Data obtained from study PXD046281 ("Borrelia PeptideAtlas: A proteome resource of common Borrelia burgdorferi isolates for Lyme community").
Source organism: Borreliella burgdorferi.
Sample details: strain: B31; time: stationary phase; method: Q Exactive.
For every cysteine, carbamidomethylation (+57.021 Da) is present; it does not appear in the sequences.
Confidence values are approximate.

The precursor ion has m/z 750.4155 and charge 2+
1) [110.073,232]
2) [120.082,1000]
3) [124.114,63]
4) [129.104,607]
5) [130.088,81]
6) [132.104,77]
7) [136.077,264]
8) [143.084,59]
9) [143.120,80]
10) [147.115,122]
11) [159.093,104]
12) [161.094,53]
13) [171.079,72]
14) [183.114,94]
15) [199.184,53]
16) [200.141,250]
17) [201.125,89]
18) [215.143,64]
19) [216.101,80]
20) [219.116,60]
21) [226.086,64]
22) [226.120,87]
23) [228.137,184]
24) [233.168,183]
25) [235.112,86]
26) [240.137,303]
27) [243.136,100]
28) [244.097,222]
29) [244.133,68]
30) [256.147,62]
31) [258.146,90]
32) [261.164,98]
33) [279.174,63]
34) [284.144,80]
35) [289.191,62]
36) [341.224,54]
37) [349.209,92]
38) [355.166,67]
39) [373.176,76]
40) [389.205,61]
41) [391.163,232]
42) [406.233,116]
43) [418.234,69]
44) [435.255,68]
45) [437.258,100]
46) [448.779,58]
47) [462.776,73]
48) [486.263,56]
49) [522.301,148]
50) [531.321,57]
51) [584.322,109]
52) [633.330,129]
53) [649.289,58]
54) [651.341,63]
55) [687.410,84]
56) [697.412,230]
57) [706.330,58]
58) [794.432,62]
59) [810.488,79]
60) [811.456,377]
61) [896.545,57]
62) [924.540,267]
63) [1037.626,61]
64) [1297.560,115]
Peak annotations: y1 +K (147.115) | y2 +N (261.164) | b2 +(+42.01)-SI (243.136) | b5 +N(+0.98)IL (584.322) | b6 +I (697.412) | b7 +N (811.456) | y1-H2O (129.104) | y1-NH3 (130.088) | y2-NH3 (244.133) | y4-NH3 (486.263) | b7-NH3 (794.432) | a2 (215.143)
Ranking:
#1 (+42.01)-SIN(+0.98)ILINEGNKNK, 0.90